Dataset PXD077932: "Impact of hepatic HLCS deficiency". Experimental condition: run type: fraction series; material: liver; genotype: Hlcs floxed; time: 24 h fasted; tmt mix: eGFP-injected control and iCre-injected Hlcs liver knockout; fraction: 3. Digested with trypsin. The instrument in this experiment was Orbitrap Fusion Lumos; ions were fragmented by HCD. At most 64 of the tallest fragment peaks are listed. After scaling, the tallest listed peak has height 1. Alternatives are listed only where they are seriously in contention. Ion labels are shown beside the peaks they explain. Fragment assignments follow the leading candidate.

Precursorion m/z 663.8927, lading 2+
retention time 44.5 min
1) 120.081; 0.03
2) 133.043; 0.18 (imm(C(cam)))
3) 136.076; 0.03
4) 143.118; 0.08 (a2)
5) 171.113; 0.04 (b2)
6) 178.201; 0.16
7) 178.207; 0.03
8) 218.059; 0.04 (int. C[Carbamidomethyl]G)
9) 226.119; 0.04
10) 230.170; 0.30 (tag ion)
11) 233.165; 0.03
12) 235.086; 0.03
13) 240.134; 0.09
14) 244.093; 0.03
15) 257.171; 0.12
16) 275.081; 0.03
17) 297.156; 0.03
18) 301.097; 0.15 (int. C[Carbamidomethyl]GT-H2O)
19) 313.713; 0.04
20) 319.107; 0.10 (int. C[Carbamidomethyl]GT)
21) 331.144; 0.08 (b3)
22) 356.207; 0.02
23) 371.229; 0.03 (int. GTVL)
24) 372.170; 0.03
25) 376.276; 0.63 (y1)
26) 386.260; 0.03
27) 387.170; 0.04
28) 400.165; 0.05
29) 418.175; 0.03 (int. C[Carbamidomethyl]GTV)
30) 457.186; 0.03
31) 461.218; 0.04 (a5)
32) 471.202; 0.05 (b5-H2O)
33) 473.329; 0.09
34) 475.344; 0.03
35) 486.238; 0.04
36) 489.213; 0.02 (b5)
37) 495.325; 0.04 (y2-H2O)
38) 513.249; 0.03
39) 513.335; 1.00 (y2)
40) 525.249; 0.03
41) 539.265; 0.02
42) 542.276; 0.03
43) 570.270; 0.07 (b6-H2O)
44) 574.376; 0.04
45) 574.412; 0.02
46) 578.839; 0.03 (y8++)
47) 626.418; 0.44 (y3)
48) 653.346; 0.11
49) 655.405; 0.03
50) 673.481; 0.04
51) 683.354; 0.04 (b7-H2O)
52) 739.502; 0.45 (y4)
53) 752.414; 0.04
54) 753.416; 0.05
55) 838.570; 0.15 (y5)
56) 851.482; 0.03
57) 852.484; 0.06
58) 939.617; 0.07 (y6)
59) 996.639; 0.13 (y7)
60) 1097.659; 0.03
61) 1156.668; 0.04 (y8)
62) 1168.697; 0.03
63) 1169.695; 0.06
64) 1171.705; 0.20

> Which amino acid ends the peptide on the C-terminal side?
Lysine [K].

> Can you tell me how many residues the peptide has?
Peptide length = 10 residues.

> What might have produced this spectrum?
1. GLC[Carbamidomethyl]GTVLIHK[TMT6plex], 99%

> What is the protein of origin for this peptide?
Triokinase/FMN cyclase (Tkfc, Q8VC30), residues 153 to 162.

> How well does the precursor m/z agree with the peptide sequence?
A theoretical m/z of 663.8919 puts the error at +1.2 ppm.

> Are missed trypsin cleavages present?
The peptide contains none.